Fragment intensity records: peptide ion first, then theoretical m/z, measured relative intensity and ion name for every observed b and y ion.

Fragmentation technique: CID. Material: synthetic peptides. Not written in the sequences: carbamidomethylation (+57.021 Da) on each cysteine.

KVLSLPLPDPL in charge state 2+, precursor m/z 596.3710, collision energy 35
```text
228.171 (2) [b2]
229.155 (47) [y2]
341.255 (10) [b3]
344.182 (4) [y3]
424.784 (1) [b8^2]
428.287 (11) [b4]
441.234 (70) [y4]
530.824 (6) [b10^2]
541.371 (76) [b5]
554.318 (6) [y5]
638.424 (4) [b6]
651.371 (80) [y6]
751.508 (100) [b7]
764.455 (19) [y7]
848.560 (5) [b8]
851.487 (18) [y8]
963.587 (55) [b9]
964.571 (30) [y9]
1063.640 (2) [y10]
```

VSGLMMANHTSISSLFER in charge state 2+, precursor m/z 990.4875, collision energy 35
```text
357.213 (2) [b4]
451.230 (14) [y3]
488.254 (8) [b5]
520.275 (8) [y9^2]
564.314 (12) [y4]
565.260 (4) [b11^2]
588.804 (2) [y10^2]
619.294 (8) [b6]
621.802 (2) [b12^2]
645.826 (6) [y11^2]
651.346 (18) [y5]
681.344 (8) [y12^2]
690.331 (8) [b7]
738.378 (100) [y6]
746.864 (16) [y13^2]
804.374 (14) [b8]
812.385 (22) [y14^2]
838.910 (4) [b16^2]
851.462 (27) [y7]
868.927 (8) [y15^2]
897.437 (61) [y16^2]
903.432 (2) [b17^2]
938.494 (71) [y8]
940.953 (18) [y17^2]
941.433 (73) [b9]
1039.542 (96) [y9]
1042.481 (25) [b10]
1129.513 (12) [b11]
1176.601 (84) [y10]
1242.597 (39) [b12]
1290.644 (78) [y11]
1329.629 (10) [b13]
1361.681 (80) [y12]
1416.661 (6) [b14]
1492.721 (33) [y13]
1529.745 (10) [b15]
1623.762 (12) [y14]
1676.813 (8) [b16]
1805.856 (14) [b17]
```

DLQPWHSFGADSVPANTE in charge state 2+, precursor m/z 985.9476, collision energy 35
```text
531.241 (55) [y5]
630.309 (2) [y6]
777.368 (1) [b6]
807.863 (11) [y15^2]
832.368 (2) [y8]
861.897 (3) [b16^2]
864.400 (2) [b7]
871.892 (2) [y16^2]
903.405 (6) [y9]
912.421 (16) [b17^2]
928.434 (2) [y17^2]
960.427 (3) [y10]
1011.468 (5) [b8]
1068.490 (2) [b9]
1139.527 (4) [b10]
1194.527 (1) [y12]
1254.554 (4) [b11]
1341.586 (2) [b12]
1440.654 (100) [b13]
1608.744 (3) [b15]
1614.718 (4) [y15]
```

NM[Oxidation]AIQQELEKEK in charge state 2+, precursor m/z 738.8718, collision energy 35
```text
262.086 (40) [b2]
276.155 (10) [y2]
333.123 (40) [b3]
404.250 (40) [y3]
446.207 (20) [b4]
533.293 (20) [y4]
572.814 (10) [y9^2]
608.333 (30) [y10^2]
646.377 (30) [y5]
681.850 (20) [y11^2]
775.420 (30) [y6]
903.478 (40) [y7]
1031.537 (100) [y8]
1073.493 (20) [b9]
1144.621 (50) [y9]
1215.658 (60) [y10]
1330.631 (20) [b11]
```

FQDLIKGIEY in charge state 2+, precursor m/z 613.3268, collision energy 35
```text
182.081 (19) [y1]
276.134 (39) [b2]
311.124 (20) [y2]
391.161 (24) [b3]
418.250 (4) [y7^2]
424.208 (3) [y3]
458.269 (6) [b8^2]
481.229 (4) [y4]
504.245 (33) [b4]
522.790 (59) [b9^2]
539.793 (10) [y9^2]
609.324 (1) [y5]
617.329 (11) [b5]
722.408 (33) [y6]
745.424 (7) [b6]
802.446 (10) [b7]
835.492 (18) [y7]
915.530 (97) [b8]
950.519 (100) [y8]
1044.572 (76) [b9]
1078.578 (11) [y9]
```

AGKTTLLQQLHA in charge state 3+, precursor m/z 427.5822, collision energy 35
```text
129.066 (5) [b2]
227.114 (9) [y2]
234.632 (5) [y4^2]
257.161 (14) [b3]
286.674 (11) [b6^2]
298.661 (43) [y5^2]
340.198 (26) [y3]
343.216 (78) [b7^2]
355.203 (47) [y6^2]
358.208 (1) [b4]
407.245 (51) [b8^2]
411.745 (10) [y7^2]
459.256 (5) [b5]
462.269 (7) [y8^2]
468.257 (51) [y4]
471.274 (21) [b9^2]
512.793 (2) [y9^2]
527.816 (9) [b10^2]
572.340 (81) [b6]
576.840 (9) [y10^2]
596.315 (100) [y5]
605.351 (8) [y11^2]
685.424 (27) [b7]
709.399 (13) [y6]
813.483 (3) [b8]
```

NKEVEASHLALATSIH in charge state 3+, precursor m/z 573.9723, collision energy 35
```text
229.124 (1) [y4^2]
243.145 (8) [b2]
269.161 (4) [y2]
300.653 (3) [b5^2]
321.184 (2) [y6^2]
356.193 (6) [y3]
372.188 (14) [b3]
379.688 (2) [b7^2]
413.245 (3) [y8^2]
448.217 (47) [b8^2]
457.241 (17) [y4]
471.256 (8) [b4]
481.775 (24) [y9^2]
504.759 (44) [b9^2]
525.291 (12) [y10^2]
528.278 (36) [y5]
540.278 (35) [b10^2]
560.809 (20) [y11^2]
596.820 (23) [b11^2]
600.299 (6) [b5]
625.330 (19) [y12^2]
632.338 (26) [b12^2]
641.362 (36) [y6]
671.336 (5) [b6]
674.865 (57) [y13^2]
682.862 (18) [b13^2]
712.399 (64) [y7]
726.378 (18) [b14^2]
739.386 (100) [y14^2]
758.368 (11) [b7]
782.920 (33) [b15^2]
803.433 (4) [y15^2]
825.483 (20) [y8]
895.427 (9) [b8]
962.542 (3) [y9]
1049.574 (2) [y10]
1079.548 (1) [b10]
```

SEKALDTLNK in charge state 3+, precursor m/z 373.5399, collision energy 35
```text
147.113 (11) [y1]
187.624 (7) [y3^2]
208.611 (2) [b4^2]
217.082 (59) [b2]
238.147 (27) [y4^2]
261.156 (37) [y2]
265.153 (25) [b5^2]
295.661 (21) [y5^2]
322.666 (100) [b6^2]
345.177 (8) [b3]
352.203 (12) [y6^2]
373.190 (1) [b7^2]
374.240 (1) [y3]
416.214 (25) [b4]
429.732 (9) [b8^2]
451.769 (97) [y8^2]
475.287 (81) [y4]
486.753 (10) [b9^2]
516.290 (20) [y9^2]
529.298 (40) [b5]
590.314 (41) [y5]
644.325 (21) [b6]
745.373 (6) [b7]
774.436 (2) [y7]
858.457 (1) [b8]
```

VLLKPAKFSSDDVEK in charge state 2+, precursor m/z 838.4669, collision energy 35
```text
276.155 (2) [y2]
326.244 (4) [b3]
375.224 (4) [y3]
454.339 (2) [b4]
490.251 (9) [y4]
551.392 (2) [b5]
593.845 (2) [b11^2]
605.278 (2) [y5]
611.801 (7) [y11^2]
622.429 (2) [b6]
651.359 (3) [b12^2]
675.849 (18) [y12^2]
692.310 (4) [y6]
700.893 (3) [b13^2]
732.391 (16) [y13^2]
750.524 (4) [b7]
765.414 (11) [b14^2]
779.342 (6) [y7]
788.933 (6) [y14^2]
897.592 (3) [b8]
926.410 (10) [y8]
984.624 (1) [b9]
1054.505 (4) [y9]
1071.656 (1) [b10]
1125.542 (3) [y10]
1186.683 (11) [b11]
1222.595 (100) [y11]
1301.710 (9) [b12]
1350.690 (4) [y12]
1400.778 (7) [b13]
1463.774 (2) [y13]
1529.821 (2) [b14]
```

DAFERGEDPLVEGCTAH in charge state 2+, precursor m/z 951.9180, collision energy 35
```text
328.162 (2) [y3]
545.214 (7) [y5]
565.759 (3) [b10^2]
619.283 (2) [b5]
674.256 (10) [y6]
676.305 (2) [b6]
679.815 (1) [b12^2]
708.326 (2) [b13^2]
720.830 (3) [y13^2]
773.325 (5) [y7]
785.352 (2) [y14^2]
788.341 (3) [b14^2]
805.348 (12) [b7]
838.865 (2) [b15^2]
858.886 (4) [y15^2]
874.383 (4) [b16^2]
886.409 (4) [y8]
894.404 (18) [y16^2]
920.374 (100) [b8]
983.461 (53) [y9]
1098.488 (4) [y10]
1130.511 (6) [b10]
1229.580 (13) [b11]
1284.552 (2) [y12]
1358.622 (10) [b12]
1575.674 (1) [b14]
1676.722 (1) [b15]
1747.759 (12) [b16]
```

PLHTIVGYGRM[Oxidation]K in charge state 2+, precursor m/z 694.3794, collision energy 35
```text
348.203 (15) [b3]
449.251 (20) [b4]
450.249 (5) [y3]
507.271 (20) [y4]
547.809 (5) [b10^2]
562.335 (30) [b5]
589.311 (100) [y10^2]
621.327 (30) [b11^2]
645.853 (15) [y11^2]
661.403 (50) [b6]
670.334 (15) [y5]
718.425 (10) [b7]
727.356 (75) [y6]
826.424 (100) [y7]
881.488 (15) [b8]
939.508 (40) [y8]
1040.556 (40) [y9]
1094.611 (10) [b10]
1177.615 (10) [y10]
```

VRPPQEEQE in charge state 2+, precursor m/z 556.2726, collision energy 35
```text
256.177 (50) [b2]
276.119 (3) [y2]
353.230 (5) [b3]
354.195 (1) [b6^2]
405.162 (2) [y3]
418.717 (3) [b7^2]
450.282 (1) [b4]
482.746 (39) [b8^2]
506.738 (8) [y8^2]
534.204 (13) [y4]
578.341 (9) [b5]
707.383 (7) [b6]
759.316 (2) [y6]
836.426 (10) [b7]
856.368 (100) [y7]
964.485 (8) [b8]
```

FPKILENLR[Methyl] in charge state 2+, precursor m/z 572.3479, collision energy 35
```text
189.135 (3) [y1]
243.657 (3) [b4^2]
245.128 (4) [b2]
302.219 (4) [y2]
373.223 (8) [b3]
416.262 (7) [y3]
450.287 (100) [y7^2]
486.307 (17) [b4]
498.814 (31) [y8^2]
545.304 (11) [y4]
599.392 (4) [b5]
658.388 (46) [y5]
728.434 (4) [b6]
771.472 (34) [y6]
842.477 (3) [b7]
899.567 (14) [y7]
955.561 (6) [b8]
```

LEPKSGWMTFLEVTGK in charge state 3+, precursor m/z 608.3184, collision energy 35
```text
243.134 (11) [b2]
305.182 (1) [y3]
397.226 (2) [y7^2]
404.250 (3) [y4]
447.750 (2) [y8^2]
465.231 (2) [b8^2]
513.270 (2) [y9^2]
515.755 (5) [b9^2]
533.293 (7) [y5]
589.289 (7) [b10^2]
645.831 (3) [b11^2]
646.377 (14) [y6]
710.352 (4) [b12^2]
759.887 (3) [b13^2]
790.911 (100) [y14^2]
793.445 (7) [y7]
798.414 (1) [b7]
810.411 (6) [b14^2]
894.493 (5) [y8]
929.455 (2) [b8]
```